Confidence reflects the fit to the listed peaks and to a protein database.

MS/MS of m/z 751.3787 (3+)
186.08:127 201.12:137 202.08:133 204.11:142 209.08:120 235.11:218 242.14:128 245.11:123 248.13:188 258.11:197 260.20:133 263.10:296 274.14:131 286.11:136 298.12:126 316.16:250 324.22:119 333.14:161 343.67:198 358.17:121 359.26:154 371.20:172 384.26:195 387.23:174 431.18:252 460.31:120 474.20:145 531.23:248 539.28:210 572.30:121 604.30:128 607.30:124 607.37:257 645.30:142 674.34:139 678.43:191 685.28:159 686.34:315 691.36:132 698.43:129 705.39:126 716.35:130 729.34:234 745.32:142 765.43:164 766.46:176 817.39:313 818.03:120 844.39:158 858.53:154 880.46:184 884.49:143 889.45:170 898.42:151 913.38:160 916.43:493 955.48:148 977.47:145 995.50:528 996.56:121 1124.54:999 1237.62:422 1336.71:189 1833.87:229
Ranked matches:
* AEGISVEMVVIEDDSAFTVLK (confidence 0.99)
Formula: C99H162N22O35S
Theoretical neutral mass: 2251.1294 Da
Bond coverage: 11 of 20
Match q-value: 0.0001
Source protein: Triokinase/FMN cyclase (Tkfc, Q4KLZ6)
Protein positions: 127-147
Observed mass: 2251.114 Da
Order taken from the database: A1-G3, S5-E7, M8-V9, D14-S15, A16-F17, T18-V19, L20-K21
Interpreted peaks:
m/z 258.11: b_3
m/z 260.20: y_2
m/z 371.20: b_4
m/z 460.31: y_4
m/z 539.28: b_6-H2O
m/z 678.43: y_6
m/z 686.34: b_7
m/z 880.46: y_8
m/z 889.45: y_16-NH3(2+)
m/z 898.42: b_9-H2O
m/z 916.43: b_9
m/z 995.50: y_9
m/z 1124.54: y_10
m/z 1237.62: y_11
m/z 1336.71: y_12

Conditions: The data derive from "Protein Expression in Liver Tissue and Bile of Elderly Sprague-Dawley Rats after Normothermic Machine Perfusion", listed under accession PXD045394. The sample derives from Rattus norvegicus. Sample conditions: strain: Sprague-Dawley; material: liver tissue. Proteins were proteolysed with trypsin. The mass spectrometer used for acquisition was impact II.